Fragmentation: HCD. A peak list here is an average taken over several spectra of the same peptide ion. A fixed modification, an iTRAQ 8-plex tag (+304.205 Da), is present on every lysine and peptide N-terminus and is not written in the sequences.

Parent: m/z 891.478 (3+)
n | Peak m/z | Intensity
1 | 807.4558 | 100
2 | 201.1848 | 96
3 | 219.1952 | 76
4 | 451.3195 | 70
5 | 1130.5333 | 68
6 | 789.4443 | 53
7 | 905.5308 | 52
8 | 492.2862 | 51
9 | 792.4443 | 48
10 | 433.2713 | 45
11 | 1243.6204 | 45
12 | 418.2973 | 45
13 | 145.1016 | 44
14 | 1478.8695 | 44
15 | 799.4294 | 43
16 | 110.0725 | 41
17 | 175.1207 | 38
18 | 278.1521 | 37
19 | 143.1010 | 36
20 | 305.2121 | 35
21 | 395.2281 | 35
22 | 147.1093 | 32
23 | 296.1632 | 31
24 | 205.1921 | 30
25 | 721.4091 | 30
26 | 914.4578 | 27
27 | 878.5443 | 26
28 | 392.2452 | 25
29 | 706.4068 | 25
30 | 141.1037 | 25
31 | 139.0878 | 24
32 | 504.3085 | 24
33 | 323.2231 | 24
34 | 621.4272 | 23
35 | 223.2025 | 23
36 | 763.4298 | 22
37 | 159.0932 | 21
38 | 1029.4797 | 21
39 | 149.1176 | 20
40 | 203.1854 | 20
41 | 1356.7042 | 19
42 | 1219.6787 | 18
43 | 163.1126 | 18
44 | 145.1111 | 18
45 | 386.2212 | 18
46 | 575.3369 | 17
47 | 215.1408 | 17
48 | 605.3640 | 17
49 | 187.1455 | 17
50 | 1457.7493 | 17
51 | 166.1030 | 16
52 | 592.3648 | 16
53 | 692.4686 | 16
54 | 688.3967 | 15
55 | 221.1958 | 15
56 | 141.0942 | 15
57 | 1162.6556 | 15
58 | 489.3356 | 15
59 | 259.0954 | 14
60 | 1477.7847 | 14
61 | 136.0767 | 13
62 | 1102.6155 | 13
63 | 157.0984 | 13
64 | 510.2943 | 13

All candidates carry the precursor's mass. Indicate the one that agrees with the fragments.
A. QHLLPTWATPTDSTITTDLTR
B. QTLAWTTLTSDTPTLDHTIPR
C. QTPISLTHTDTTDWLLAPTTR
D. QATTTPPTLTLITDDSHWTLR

D; QATTTPPTLTLITDDSHWTLR. Matching b and y ions: 2 for A, 3 for B, 2 for C and 15 for D.

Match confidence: near certain
Explained peaks:
175.12,y1
575.34,y4
799.43,y6
914.46,y7
1029.48,y8
1130.53,y9
1243.62,y10
1356.70,y11
1457.75,y12
433.27,b1
504.31,b2
605.36,b3
706.41,b4
807.46,b5
1102.62,b8
688.40,b4-H2O
789.44,b5-H2O
278.15,int(TPP-H2O)
296.16,int(TPP)
510.29,int(PPTLT)
110.07,Imm-H
159.09,Imm-W
305.21,cleaved tag